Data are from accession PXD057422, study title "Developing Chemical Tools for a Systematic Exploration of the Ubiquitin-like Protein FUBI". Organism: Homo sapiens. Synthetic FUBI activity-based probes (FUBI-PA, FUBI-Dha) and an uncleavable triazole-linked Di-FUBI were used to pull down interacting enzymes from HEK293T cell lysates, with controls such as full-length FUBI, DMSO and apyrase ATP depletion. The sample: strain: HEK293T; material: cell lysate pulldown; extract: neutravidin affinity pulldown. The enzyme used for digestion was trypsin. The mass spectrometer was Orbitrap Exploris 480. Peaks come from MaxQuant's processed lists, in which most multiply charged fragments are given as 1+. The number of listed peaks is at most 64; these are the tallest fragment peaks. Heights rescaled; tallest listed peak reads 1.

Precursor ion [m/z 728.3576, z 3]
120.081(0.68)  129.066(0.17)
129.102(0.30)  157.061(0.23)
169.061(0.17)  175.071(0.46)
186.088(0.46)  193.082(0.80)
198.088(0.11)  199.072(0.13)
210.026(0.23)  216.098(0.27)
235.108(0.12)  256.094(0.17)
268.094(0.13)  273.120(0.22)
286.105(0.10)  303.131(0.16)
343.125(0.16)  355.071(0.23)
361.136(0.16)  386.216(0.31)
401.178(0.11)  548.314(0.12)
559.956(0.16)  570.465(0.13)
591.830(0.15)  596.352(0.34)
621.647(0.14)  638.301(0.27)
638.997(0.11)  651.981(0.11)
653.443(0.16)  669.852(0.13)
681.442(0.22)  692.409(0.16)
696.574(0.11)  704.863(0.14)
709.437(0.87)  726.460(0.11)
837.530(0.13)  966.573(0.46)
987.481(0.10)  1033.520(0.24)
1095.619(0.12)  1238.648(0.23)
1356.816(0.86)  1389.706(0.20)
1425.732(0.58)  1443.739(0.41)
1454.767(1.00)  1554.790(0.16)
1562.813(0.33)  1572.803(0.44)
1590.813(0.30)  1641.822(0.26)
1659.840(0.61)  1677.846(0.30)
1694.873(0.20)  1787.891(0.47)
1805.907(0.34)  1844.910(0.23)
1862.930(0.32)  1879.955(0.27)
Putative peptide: QTRPILKEQ(+0.98)SSSSFSQGQSS (prob. 90%)
Modifications: deamidation on Q9
Precursor error: +0.4 ppm
Taxon: Homo sapiens
Residues the ladder does not order: Q1-R3, P4-I5
Ions assigned:
ion	m/z
y2	193.082
b3	386.216
b5	596.352
b6	709.437
b7	837.530
b8	966.573
b9	1095.619
b9^2	548.314
b10^2	591.830
b13	1443.739
b14	1590.813
b15	1677.846
b16	1805.907
b17	1862.930
y2-H2O	175.071
y3-H2O	303.131
y4-NH3	361.136
b6-NH3	692.409
b12-H2O^2	669.852
b13-H2O	1425.732
b14-H2O	1572.803
b15-H2O	1659.840
b16-H2O	1787.891
b17-H2O	1844.910
b18-NH3^2	987.481
a6	681.442
a14	1562.813
internal-QG	186.088
internal-SQ-H2O	198.088
internal-SQ	216.098
internal-SF	235.108
internal-SQG	273.120
internal-SQGQ	401.178
immonium F	120.081